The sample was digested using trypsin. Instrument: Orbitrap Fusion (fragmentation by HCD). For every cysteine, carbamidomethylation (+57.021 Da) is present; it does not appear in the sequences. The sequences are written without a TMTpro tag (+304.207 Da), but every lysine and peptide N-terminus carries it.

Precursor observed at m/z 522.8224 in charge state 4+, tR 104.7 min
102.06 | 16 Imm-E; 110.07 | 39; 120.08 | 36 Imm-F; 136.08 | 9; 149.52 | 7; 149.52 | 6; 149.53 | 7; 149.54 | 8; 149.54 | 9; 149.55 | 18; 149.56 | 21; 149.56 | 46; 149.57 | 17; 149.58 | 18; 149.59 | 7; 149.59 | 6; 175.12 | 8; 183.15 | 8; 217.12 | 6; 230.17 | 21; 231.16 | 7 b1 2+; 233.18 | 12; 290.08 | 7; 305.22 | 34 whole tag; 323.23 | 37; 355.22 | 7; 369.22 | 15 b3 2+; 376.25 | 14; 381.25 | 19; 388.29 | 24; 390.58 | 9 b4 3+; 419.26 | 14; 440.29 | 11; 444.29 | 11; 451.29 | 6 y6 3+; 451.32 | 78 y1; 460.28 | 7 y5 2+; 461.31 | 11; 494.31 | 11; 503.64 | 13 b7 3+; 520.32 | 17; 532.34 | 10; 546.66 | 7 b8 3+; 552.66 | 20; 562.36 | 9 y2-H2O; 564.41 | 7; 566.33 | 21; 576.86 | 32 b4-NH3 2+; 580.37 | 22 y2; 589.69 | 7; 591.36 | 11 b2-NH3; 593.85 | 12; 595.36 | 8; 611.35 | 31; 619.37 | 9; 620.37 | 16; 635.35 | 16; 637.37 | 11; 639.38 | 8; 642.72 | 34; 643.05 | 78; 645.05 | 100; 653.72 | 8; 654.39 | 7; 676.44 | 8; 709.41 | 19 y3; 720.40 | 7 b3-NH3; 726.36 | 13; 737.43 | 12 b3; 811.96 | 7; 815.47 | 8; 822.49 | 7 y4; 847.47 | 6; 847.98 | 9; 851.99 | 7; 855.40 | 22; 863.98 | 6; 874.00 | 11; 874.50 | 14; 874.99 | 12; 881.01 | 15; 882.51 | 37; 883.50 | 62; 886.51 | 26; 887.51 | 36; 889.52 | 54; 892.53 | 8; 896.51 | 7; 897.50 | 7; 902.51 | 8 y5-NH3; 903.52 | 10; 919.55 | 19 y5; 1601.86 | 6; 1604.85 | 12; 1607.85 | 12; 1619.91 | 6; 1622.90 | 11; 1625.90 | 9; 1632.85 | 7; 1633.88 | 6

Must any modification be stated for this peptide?
None.

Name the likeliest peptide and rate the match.
RFEKPLEEK, probability 99%

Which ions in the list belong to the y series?
y1, y2, y3, y4, y5 and y6.

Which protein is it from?
SERPINE1 mRNA-binding protein 1 (Serbp1, Q9CY58), residues 137 to 145.